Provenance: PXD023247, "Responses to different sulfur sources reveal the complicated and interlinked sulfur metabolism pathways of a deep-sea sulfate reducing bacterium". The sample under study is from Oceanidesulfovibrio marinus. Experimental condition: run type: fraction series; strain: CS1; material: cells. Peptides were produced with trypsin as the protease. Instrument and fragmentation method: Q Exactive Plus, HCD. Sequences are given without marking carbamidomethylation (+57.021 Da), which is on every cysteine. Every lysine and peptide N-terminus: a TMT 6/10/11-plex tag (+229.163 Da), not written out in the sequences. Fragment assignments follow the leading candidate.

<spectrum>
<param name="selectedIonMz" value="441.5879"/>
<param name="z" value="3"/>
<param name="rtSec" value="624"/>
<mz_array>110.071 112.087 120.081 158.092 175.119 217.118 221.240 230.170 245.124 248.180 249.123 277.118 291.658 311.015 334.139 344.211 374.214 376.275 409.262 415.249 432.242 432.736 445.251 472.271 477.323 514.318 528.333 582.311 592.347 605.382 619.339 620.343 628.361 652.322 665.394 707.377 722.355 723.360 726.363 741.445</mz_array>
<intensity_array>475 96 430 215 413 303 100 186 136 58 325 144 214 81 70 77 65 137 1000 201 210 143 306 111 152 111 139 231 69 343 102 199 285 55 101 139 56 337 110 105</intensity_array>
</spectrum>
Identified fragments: y1 175.119 | y3 374.214 | y4 445.251 | y5 582.311 | y5²⁺ 291.658 | b2 415.249 | b3 514.318 | b4 628.361 | b5 741.445 | y1-NH3 158.092 | imm. H 110.071 | imm. R-NH3 112.087 | whole tag 230.170
First choice: QGVNIHAQAR - 0.99
Modified residues: only the fixed ones | Formula: C53[13C]4H96N19[15N]O16 | Intensity explained: 36% | Order not fixed by the main ion series: Q1-G2, Q8-A9